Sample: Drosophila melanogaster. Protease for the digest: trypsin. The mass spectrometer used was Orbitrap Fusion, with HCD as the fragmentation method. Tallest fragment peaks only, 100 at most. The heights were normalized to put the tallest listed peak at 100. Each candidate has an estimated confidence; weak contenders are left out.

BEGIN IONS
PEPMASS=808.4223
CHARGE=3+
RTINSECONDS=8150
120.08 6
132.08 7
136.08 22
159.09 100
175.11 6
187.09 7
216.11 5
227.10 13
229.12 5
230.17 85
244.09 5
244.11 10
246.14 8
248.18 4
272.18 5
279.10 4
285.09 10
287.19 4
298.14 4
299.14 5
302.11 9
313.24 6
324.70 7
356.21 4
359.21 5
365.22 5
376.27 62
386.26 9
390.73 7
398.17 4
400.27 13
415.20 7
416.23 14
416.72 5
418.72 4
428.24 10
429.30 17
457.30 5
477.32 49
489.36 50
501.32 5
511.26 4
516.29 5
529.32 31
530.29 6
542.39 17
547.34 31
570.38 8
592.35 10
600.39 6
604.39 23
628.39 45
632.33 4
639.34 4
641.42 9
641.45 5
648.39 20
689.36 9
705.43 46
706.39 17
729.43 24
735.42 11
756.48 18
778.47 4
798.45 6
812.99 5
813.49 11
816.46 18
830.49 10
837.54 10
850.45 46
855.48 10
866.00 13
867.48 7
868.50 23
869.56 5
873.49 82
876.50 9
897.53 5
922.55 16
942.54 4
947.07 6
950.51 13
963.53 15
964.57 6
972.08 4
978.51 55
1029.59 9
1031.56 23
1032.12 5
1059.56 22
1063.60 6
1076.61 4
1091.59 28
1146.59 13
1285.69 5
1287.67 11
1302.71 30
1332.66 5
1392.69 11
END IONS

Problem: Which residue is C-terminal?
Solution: Lysine (K).

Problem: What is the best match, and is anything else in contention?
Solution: (+229.16)-GLFTSDQLWDYYTDLK(+229.16) (confident, 99%)

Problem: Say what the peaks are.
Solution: [(120.08, "F immonium"), (136.08, "Y immonium"), (159.09, "W immonium"), (230.17, "tag ion"), (287.19, "b1"), (376.27, "y1"), (400.27, "b2"), (415.20, "int. LWD"), (489.36, "y2"), (547.34, "b3"), (604.39, "y3"), (648.39, "b4"), (705.43, "y4"), (735.42, "b5"), (850.45, "b6"), (868.50, "y5"), (950.51, "a7"), (978.51, "b7"), (1031.56, "y6"), (1063.60, "a8"), (1091.59, "b8"), (1146.59, "y7"), (1332.66, "y8"), (1392.69, "b10")]

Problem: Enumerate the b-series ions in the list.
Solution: b1, b2, b3, b4, b5, b6, b7, b8 and b10.

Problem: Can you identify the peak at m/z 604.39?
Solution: It is y3 at m/z 604.39: the last 3 residues (DLK), charge 1+.

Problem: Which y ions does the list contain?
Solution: y1, y2, y3, y4, y5, y6, y7 and y8.